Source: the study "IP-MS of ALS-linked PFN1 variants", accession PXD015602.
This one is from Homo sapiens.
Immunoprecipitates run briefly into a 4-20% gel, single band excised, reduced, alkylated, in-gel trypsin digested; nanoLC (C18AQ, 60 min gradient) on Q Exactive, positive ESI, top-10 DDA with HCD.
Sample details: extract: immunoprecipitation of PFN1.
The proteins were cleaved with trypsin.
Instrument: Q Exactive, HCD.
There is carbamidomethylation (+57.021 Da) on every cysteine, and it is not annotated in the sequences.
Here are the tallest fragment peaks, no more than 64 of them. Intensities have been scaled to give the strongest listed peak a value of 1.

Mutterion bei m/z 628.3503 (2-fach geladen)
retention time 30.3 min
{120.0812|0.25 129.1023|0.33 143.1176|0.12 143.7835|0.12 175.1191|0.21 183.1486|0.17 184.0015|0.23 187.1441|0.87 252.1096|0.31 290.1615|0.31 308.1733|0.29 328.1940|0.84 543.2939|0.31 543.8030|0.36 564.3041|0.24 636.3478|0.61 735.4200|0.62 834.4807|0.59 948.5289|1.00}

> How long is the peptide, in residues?
Length: 11 residues.

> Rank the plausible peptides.
1. GLHNVVYGIQR, very strong

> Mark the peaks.
143.1176  a2
175.1191  y1
252.1096  internal-HN
290.1615  b3-H2O
308.1733  b3
543.2939  y9^2
636.3478  y5
735.4200  y6
834.4807  y7
948.5289  y8

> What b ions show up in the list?
b3.

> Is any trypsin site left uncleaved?
Missed cleavages: none.

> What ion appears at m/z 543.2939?
mz=543.2939; ion=y9^2; description=the last 9 residues (HNVVYGIQR), charge 2+

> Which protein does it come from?
CCR4-NOT transcription complex subunit 1 (CNOT1, A5YKK6), residues 373 to 383.